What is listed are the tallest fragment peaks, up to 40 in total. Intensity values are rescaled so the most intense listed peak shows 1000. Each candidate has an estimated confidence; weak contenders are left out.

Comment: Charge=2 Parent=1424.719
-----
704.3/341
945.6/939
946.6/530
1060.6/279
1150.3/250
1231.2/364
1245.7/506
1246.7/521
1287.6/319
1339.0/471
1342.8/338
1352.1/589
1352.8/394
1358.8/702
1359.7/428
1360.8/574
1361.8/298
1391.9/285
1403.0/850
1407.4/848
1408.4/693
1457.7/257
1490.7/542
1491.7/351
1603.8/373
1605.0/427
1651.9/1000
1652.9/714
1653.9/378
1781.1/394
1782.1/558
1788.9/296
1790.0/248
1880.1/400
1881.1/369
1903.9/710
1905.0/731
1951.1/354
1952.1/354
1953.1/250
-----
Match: TASQYAYLAVEGHVLNADKINEGQEK (confidence 0.99)
Share of listed intensity explained: 64%
Cleavages seen: 12 of 25
Peak assignments:
ion	m/z
y6	704.3
y8	945.6
y8+i	946.6
y9	1060.6
y22²⁺	1231.2
y11	1245.7
y24²⁺	1339.0
y12	1358.8
y12+i	1359.7
b13	1391.9
y13	1457.7
b14	1490.7
b14+i	1491.7
b15	1603.8
b15+i	1605.0
y15	1651.9
y15+i	1652.9
y16	1781.1
b17	1788.9
b17+i	1790.0
y17	1880.1
y17+i	1881.1
b18	1903.9
b18+i	1905.0
y18	1951.1
y18+i	1952.1

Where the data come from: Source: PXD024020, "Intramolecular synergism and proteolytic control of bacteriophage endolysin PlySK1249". Species in the dataset: Streptococcus agalactiae FSL S3-026 and Streptococcus dysgalactiae subsp. equisimilis SK1249. The proteins were cleaved with trypsin. Fragment masses are of low resolution, good to about 0.5 m/z.